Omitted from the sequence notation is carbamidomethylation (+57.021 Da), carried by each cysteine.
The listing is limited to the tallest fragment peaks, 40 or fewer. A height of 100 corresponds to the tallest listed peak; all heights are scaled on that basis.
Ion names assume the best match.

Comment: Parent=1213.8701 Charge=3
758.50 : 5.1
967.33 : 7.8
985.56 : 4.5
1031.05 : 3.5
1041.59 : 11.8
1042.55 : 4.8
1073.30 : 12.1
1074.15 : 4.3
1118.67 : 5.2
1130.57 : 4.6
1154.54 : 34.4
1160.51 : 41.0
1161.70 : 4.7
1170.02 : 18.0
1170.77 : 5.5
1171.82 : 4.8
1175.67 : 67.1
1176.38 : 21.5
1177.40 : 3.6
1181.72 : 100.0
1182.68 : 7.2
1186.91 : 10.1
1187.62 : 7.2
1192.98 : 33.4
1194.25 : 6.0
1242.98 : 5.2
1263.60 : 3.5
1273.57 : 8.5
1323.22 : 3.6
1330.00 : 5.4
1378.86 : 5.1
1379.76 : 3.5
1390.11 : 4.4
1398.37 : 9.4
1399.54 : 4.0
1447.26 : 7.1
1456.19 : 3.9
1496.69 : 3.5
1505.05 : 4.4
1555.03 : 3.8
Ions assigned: 1073.30 (b18(2+)) | 1041.59 (y10) | 1186.91 (b21-98(2+)) | 1398.37 (y26-98(2+)) | 1273.57 (y24-98(2+)) | 1447.26 (y26(2+)) | 1170.77 (y11) | 1330.00 (y25-98(2+)) | 1378.86 (y25(2+)) | 758.50 (y7) | 1171.82 (y11 M+1) | 1042.55 (y10 M+1)
Top hit: (ac)-M(ox)EDVTLHIVERPYSGFPDASS(ph)EGPEPTQGEAR
Est. probability: 0.45
Other contenders: (ac)-M(ox)EDVTLHIVERPYSGFPDAS(ph)SEGPEPTQGEAR 0.30; (ac)-M(ox)EDVTLHIVERPYS(ph)GFPDASSEGPEPTQGEAR 0.10
Source protein: Caveolae-associated protein 1 (Cavin1, O54724); Protein's organism: Mus musculus

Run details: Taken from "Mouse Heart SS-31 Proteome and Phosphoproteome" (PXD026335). The sample under study is from Mus musculus. The study asks how aging changes the heart proteome and phosphoproteome in mice, and whether the mitochondria-targeted peptide elamipretide (SS-31) reverses these changes. Hearts from young mice, old mice, and old mice treated with elamipretide for 8 weeks were analysed by label-free shotgun proteomics. Recorded for this sample: material: heart; extract: phosphopeptide enrichment (Fe-IMAC); method: LTQ Orbitrap Velos, CID ion trap MS/MS. Enzyme: trypsin. The technique used to fragment the peptides was CID. Fragment m/z values are accurate only to about 0.5.